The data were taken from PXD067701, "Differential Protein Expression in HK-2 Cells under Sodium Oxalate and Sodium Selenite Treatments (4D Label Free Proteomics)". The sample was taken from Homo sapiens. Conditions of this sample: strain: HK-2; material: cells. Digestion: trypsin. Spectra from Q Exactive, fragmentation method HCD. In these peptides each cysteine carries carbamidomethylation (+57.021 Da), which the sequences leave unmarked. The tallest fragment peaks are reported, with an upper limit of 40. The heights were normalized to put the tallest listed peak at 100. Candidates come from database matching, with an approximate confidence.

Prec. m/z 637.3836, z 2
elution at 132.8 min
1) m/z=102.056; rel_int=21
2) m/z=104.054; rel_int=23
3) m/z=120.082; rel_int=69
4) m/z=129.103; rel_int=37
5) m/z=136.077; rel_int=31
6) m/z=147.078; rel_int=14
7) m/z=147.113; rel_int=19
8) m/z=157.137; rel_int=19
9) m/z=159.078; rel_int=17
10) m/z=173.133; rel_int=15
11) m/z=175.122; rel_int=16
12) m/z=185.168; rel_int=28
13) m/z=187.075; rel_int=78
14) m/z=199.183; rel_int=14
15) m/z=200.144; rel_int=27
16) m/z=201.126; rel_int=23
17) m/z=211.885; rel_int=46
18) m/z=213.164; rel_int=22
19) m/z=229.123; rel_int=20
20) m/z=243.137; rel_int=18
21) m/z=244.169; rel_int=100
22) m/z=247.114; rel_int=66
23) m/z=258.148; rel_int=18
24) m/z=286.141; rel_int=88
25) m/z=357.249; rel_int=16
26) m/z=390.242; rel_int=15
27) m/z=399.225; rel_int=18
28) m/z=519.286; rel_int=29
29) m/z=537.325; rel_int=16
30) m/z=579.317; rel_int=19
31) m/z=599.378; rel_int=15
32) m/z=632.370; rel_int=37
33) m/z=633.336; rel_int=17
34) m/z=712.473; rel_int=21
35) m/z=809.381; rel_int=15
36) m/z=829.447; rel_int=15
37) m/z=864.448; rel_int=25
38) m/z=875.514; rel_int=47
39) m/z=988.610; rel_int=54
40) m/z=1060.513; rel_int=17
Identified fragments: 102.056 Imm-E | 129.103 y1-H2O | 136.077 Imm-Y | 147.113 y1 | 159.078 a2 | 187.075 b2 | 243.137 internal LE | 244.169 y2 | 258.148 a3 | 286.141 b3 | 357.249 y3 | 390.242 internal LYL | 399.225 b4 | 519.286 internal YLLE | 599.378 y5 | 712.473 y6 | 875.514 y7 | 988.610 y8
Proposed sequence: DAVLYLLEIPK (confidence 99%)
Molecular formula: C61H100N12O17; Intensity explained: 53%; Bond coverage: 8 of 10; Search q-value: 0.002; Protein: Tight junction protein 2 (TJP2, Q9UDY2); Organism: Homo sapiens; Observed mass: 1272.753 Da; Specificity: one end was not made by the enzyme